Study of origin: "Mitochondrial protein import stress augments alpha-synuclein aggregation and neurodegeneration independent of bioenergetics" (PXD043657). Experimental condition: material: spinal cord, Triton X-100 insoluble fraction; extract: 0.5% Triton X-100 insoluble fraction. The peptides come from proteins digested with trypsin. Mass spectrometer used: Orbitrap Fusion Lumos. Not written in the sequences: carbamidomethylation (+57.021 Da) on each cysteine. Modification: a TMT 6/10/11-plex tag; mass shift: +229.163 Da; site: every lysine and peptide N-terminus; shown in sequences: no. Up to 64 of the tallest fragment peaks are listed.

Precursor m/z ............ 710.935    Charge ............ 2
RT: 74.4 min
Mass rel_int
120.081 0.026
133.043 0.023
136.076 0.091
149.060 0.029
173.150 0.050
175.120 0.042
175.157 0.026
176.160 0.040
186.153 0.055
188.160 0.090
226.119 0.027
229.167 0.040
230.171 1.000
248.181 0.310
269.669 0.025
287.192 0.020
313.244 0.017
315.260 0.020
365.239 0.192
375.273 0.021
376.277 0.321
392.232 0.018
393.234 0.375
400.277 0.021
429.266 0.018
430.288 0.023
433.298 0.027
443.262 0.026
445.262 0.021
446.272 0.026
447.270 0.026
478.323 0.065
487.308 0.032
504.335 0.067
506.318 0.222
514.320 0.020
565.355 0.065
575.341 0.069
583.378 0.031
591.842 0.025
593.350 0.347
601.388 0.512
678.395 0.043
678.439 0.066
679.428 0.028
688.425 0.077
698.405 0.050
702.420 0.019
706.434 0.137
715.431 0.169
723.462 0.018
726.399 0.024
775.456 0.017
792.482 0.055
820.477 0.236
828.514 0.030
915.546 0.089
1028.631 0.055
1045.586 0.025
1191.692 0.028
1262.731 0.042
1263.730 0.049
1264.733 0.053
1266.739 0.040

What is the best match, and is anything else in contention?
YLSINPQK [99%]

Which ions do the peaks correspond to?
376.277 y1; 504.335 y2; 601.388 y3; 715.431 y4; 828.514 y5; 915.546 y6; 1028.631 y7; 393.234 b1; 506.318 b2; 593.350 b3; 706.434 b4; 820.477 b5; 1045.586 b7; 487.308 y2-NH3; 583.378 y3-H2O; 698.405 y4-NH3; 575.341 b3-H2O; 688.425 b4-H2O; 365.239 a1; 478.323 a2; 565.355 a3; 678.439 a4; 792.482 a5; 702.420 prec-NH3^2+; 226.119 PQ internal; 136.076 immonium Y; 230.171 tag ion

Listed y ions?
y1, y2, y3, y4, y5, y6 and y7.